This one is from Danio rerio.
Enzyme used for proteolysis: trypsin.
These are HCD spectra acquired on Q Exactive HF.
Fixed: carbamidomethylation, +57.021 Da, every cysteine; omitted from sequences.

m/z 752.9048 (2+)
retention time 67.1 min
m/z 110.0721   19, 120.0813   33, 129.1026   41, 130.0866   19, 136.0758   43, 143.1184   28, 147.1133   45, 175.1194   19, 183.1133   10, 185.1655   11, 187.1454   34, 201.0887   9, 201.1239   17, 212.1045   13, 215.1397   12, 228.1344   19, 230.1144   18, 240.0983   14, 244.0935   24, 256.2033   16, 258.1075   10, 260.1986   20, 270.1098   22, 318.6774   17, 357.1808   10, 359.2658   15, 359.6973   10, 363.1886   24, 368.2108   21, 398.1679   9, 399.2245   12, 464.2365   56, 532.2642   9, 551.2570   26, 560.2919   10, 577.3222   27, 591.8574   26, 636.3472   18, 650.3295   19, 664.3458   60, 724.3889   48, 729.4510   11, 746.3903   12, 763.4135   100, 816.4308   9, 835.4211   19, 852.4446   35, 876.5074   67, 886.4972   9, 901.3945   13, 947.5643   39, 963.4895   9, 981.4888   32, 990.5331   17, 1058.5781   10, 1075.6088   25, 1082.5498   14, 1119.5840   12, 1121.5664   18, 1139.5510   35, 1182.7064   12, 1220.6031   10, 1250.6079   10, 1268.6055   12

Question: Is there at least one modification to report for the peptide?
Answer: No modification to report.

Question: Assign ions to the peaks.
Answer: [(147.1133, "y1"), (260.1986, "y2"), (359.2658, "y3"), (729.4510, "y6"), (876.5074, "y7"), (947.5643, "y8"), (1075.6088, "y9"), (201.0887, "b2"), (129.1026, "y1-H2O"), (130.0866, "y1-NH3"), (1058.5781, "y9-NH3"), (120.0813, "imm(F)")]

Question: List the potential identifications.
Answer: {"EATQQAFEQLVLK": "confident"}
Likely co-fragmented peptide: LGEHNIVINEGTEQFITSEK [z=3] - y3 363.1886, y4 464.2365, b5 551.2570, y5 577.3222, b6 664.3458, y6 724.3889, b7 763.4135, y7 852.4446, y8 981.4888, b9 990.5331, b10 1119.5840, y11 1268.6055